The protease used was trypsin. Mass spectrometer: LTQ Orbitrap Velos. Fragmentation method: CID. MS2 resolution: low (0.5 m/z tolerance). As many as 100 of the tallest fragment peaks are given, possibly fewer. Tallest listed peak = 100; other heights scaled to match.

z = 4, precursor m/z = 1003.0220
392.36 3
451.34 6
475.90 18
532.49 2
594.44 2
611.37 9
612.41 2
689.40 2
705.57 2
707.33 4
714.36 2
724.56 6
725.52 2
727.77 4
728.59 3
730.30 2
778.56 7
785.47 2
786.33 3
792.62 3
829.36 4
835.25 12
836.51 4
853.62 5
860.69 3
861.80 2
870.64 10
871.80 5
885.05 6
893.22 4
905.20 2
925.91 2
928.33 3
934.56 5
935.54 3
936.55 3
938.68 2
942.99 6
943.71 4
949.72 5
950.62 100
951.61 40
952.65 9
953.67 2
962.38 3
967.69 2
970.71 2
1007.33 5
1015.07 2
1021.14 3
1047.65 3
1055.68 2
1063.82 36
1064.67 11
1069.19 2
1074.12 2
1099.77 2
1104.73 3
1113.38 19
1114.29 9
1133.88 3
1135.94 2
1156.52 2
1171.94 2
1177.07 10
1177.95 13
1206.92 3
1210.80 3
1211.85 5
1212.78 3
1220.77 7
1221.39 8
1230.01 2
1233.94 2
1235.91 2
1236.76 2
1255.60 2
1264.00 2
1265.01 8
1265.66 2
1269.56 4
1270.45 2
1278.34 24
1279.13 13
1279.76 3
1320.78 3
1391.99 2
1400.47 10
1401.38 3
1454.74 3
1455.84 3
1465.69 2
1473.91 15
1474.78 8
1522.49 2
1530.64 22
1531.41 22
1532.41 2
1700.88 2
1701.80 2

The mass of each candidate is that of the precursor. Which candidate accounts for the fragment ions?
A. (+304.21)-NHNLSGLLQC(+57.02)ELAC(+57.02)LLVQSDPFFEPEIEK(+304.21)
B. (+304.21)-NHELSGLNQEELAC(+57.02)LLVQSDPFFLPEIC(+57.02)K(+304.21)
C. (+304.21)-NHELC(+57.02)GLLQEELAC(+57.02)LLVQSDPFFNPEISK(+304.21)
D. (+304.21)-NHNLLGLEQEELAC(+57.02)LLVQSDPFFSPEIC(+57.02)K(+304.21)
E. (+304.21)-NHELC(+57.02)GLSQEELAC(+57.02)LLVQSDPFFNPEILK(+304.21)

B.

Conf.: secure
Interpreted peaks: y1 = 451.34 | y5^2 = 475.90 | y2-NH3 = 594.44 | y2 = 611.37 | y2+i = 612.41 | y3 = 724.56 | y3+i = 725.52 | b12^2 = 835.25 | y4 = 853.62 | b13^2 = 870.64 | y5 = 950.62 | y5+i = 951.61 | b15^2 = 1007.33 | y6 or b16^2 = 1063.82 | b17^2 = 1113.38 | b18^2 = 1177.07 | y7 = 1210.80 | b19^2 = 1220.77 | b20^2 = 1278.34 | b9-H2O = 1279.76 | b22^2 = 1400.47 | b23^2 = 1473.91 | b24^2 = 1530.64